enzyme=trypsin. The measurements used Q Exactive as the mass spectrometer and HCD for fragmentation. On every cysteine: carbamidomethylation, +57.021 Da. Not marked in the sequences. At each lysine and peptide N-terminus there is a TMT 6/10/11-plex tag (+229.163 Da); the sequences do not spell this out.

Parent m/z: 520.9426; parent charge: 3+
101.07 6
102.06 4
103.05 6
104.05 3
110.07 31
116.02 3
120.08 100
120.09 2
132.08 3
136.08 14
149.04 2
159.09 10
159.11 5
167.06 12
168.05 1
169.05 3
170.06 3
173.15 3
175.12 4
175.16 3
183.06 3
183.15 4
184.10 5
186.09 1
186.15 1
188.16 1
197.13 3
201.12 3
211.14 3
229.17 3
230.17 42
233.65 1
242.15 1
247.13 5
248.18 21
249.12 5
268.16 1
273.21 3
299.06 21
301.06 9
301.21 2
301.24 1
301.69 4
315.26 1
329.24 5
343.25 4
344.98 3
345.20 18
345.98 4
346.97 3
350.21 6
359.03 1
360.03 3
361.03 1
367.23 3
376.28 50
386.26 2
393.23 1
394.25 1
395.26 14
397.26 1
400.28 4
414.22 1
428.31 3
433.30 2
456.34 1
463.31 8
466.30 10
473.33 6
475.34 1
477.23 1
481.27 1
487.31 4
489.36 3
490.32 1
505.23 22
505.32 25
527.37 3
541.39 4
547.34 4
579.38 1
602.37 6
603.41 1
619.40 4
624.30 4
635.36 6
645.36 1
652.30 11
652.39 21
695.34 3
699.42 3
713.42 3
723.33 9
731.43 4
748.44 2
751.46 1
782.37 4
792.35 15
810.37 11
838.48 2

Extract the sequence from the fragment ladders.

From precursor m/z 520.9426 and charge 3+, the neutral mass comes to 1559.806 Da.

The y ladder begins at 19.018 (water plus a proton) and is read from the C-terminus:
y1 376.28: +357.26 = K(+229.16)
y2 505.32: +129.04 = E
y3 652.39: +147.07 = F
y4 751.46: +99.07 = V
Delta (MH+ - last y): 809.35 = an unassigned stretch

b series | from N-terminus | start H+ (1.007):
b1 345.20: +344.19 = tentatively D, after taking off the terminal +229.16
b2 505.23: +160.03 = C(+57.02)
b3 652.30: +147.07 = F
b4 723.33: +71.03 = A
b5 810.37: +87.04 = S

Partial sequence: [gap 344.19]CFASVFEK.

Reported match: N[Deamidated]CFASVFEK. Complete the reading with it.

The gap of 344.19 is [TMT6plex]-N[Deamidated], calculated 344.190.
Peptide mass: 1559.806 Da (calculated).

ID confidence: confident
Fragment matches: [(120.08, "imm(F)"), (376.28, "y1"), (230.17, "tag ion"), (505.32, "y2"), (505.23, "b2"), (652.39, "y3"), (345.20, "b1"), (792.35, "b5-H2O"), (652.30, "b3"), (810.37, "b5"), (723.33, "b4"), (635.36, "y3-NH3"), (624.30, "a3"), (782.37, "a5"), (102.06, "imm(E)"), (487.31, "y2-H2O"), (367.23, "y4-H2O^2"), (695.34, "a4"), (477.23, "a2"), (751.46, "y4")]